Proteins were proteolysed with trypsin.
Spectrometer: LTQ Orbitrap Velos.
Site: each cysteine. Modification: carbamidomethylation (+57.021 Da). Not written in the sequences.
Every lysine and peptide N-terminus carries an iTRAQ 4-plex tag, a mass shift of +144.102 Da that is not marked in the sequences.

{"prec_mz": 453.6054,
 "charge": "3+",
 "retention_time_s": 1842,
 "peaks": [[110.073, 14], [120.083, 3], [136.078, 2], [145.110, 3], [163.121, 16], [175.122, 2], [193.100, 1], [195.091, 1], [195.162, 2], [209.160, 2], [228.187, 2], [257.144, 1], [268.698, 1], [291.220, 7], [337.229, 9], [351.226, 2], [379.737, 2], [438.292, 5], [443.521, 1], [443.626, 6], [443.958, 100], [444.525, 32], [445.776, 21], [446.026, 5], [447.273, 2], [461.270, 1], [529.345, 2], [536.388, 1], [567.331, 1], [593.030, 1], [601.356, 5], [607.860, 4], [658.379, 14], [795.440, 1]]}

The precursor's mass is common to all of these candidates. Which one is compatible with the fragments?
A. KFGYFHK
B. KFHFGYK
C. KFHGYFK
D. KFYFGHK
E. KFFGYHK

Answer: C
The matched b and y ions number 3 for A, 5 for B, 8 for C, 3 for D and 3 for E.

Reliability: 0.90
Peak annotations: y(1) at 291.220, y(2) at 438.292, y(3) at 601.356, y(4) at 658.379, y(5) at 795.440, b(1) 2+ at 209.160, b(3) 2+ at 351.226, b(4) 2+ at 379.737, b(5) 2+ at 461.270, a(2) at 536.388, imm(H) at 110.073, imm(F) at 120.083, imm(Y) at 136.078, whole tag at 145.110